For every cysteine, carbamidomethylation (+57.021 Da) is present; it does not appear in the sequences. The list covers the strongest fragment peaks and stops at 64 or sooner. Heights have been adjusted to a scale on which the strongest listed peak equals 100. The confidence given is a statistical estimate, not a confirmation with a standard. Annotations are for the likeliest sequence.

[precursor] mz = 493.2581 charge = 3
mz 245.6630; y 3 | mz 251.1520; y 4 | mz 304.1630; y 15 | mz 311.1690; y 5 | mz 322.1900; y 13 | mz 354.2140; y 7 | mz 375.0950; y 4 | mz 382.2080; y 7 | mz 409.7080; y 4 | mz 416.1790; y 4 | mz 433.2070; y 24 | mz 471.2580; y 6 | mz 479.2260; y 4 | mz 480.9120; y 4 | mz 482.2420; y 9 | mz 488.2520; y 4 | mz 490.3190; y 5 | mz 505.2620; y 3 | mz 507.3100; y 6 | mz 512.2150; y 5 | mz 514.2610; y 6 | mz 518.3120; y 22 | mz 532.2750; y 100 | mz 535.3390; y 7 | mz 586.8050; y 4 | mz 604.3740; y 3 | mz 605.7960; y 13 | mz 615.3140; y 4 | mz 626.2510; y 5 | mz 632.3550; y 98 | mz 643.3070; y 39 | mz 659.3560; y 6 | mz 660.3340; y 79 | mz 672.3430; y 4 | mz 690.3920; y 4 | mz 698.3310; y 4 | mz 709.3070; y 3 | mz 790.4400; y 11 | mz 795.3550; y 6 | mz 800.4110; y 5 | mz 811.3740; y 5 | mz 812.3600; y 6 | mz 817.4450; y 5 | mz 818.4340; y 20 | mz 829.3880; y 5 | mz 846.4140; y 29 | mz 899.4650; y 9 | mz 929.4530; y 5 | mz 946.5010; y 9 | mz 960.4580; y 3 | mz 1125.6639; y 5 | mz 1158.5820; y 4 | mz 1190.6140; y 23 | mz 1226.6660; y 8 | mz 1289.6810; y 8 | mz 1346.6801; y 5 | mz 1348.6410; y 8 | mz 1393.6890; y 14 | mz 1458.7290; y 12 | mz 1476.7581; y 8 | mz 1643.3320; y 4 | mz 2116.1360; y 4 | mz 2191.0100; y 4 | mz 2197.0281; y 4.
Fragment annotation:
m/z 532.28: y(4)+
m/z 632.36: b(6)+
m/z 660.33: y(5)+
m/z 643.31: y(5)-NH3+
m/z 846.41: y(6)+
m/z 433.21: y(3)+
m/z 518.31: b(5)+
m/z 818.43: b(7)+
m/z 304.16: y(2)+
m/z 322.19: b(3)+
m/z 605.80: y(10)-NH3++
m/z 790.44: a(7)+
m/z 946.50: b(8)+
m/z 382.21: int(APVN)
m/z 514.26: y(4)-H2O+
m/z 490.32: a(5)+
m/z 829.39: y(6)-NH3+
m/z 416.18: y(3)-NH3+
m/z 251.15: b(2)+
m/z 960.46: y(7)+
Leading candidate: IHAPVNWQVEER
Chance of being right: 0.99
Alternatives: none
Modifications: none
Formula: C66H100N20O19
Theoretical neutral mass: 1476.7474 Da
Backbone bonds with an ion: 8 of 11
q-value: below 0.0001
Stretches of unproven order: I1-H2, P4-V5, E11-R12

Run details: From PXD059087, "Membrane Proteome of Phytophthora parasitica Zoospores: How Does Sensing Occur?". Material from Phytophthora nicotianae was analysed. Sample details: material: zoospore flagella membrane fraction; time: zoospore stage; medium: V8 liquid medium, then 2% water agar for 7 days, zoospores released in water; extract: membrane-enriched (Mem-PER), SDS-PAGE gel band in-gel tryptic digest. Proteolytic enzyme: trypsin. The instrument used was timsTOF Pro.